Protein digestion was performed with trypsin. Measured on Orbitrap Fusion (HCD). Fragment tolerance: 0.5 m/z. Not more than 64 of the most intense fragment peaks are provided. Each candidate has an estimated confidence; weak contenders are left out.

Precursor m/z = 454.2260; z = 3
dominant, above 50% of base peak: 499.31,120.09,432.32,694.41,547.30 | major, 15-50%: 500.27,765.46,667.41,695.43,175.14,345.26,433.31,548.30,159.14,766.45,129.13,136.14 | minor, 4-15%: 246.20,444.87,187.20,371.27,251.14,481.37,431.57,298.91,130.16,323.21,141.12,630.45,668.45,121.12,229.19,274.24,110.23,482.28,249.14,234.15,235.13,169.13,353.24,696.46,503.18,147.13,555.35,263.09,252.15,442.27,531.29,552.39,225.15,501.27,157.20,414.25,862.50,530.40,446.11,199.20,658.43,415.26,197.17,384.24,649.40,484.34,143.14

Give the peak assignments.
mz,ion
120.09,Imm-F
157.20,y(1)-H2O+
159.14,Imm-W
175.14,y(1)+
229.19,y(2)-NH3+
246.20,y(2)+
274.24,y(4)++
298.91,b(6)++
345.26,b(3)+
432.32,y(3)+
433.31,y(3)+ M+1
442.27,b(4)+
481.37,b(5)-H2O+
499.31,b(5)+
500.27,b(5)+ M+1
530.40,y(4)-NH3+
547.30,y(4)+
548.30,y(4)+ M+1
649.40,b(7)-H2O+
667.41,b(7)+
668.45,b(7)+ M+1
694.41,y(5)+
695.43,y(5)+ M+1
765.46,y(6)+
766.45,y(6)+ M+1
862.50,y(7)+

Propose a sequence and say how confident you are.
* KTDPGPAFDWAR: 0.99

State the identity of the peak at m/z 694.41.
You are looking at y(5)+ at m/z 694.41, which corresponds to the last 5 residues (FDWAR), charge 1+.

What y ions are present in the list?
y1, y2, y3, y4, y5, y6 and y7.

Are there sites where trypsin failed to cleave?
The count is 1, after K1.

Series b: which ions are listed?
b3, b4, b5, b6 and b7.